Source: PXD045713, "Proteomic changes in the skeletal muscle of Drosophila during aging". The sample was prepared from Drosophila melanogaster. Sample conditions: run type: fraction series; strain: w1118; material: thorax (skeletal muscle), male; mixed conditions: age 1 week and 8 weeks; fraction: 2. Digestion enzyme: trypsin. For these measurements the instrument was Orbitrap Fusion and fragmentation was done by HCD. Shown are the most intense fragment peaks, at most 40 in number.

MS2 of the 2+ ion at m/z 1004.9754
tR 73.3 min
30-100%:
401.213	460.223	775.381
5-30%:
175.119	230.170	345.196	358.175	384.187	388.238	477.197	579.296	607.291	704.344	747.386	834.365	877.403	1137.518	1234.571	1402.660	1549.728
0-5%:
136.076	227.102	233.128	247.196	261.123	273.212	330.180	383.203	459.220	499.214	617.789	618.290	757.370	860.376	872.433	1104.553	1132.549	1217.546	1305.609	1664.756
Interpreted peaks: 136.076: Y immonium; 175.119: y1; 227.102: internal-PE; 230.170: tag ion; 233.128: internal-PY-CO; 261.123: internal-PY; 345.196: b1; 358.175: internal-PPY; 383.203: y3-H2O; 384.187: y3-NH3; 401.213: y3; 460.223: b2; 477.197: internal-PYTD; 499.214: y4-NH3; 579.296: a3; 607.291: b3; 617.789: y10^2+; 618.290: internal-PPYPY; 704.344: b4; 747.386: a5; 757.370: b5-H2O; 775.381: b5; 860.376: y7-NH3; 872.433: b6; 877.403: y7; 1104.553: a8; 1132.549: b8; 1137.518: y9; 1217.546: y10-NH3; 1234.571: y10; 1305.609: y11; 1402.660: y12; 1549.728: y13; 1664.756: y14
Proposed peptides:
1. [TMT6plex]-DDFPAPPYPYTDPER (confidence 99%)
Mods: a TMT 6/10/11-plex tag on the N-terminus
Molecular formula: C90[13C]4H130N19[15N]O29
Explained intensity: 92%
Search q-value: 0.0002
Neutral mass: 2007.936 Da
Order taken from the database: P7-Y8, P9-D12, P13-E14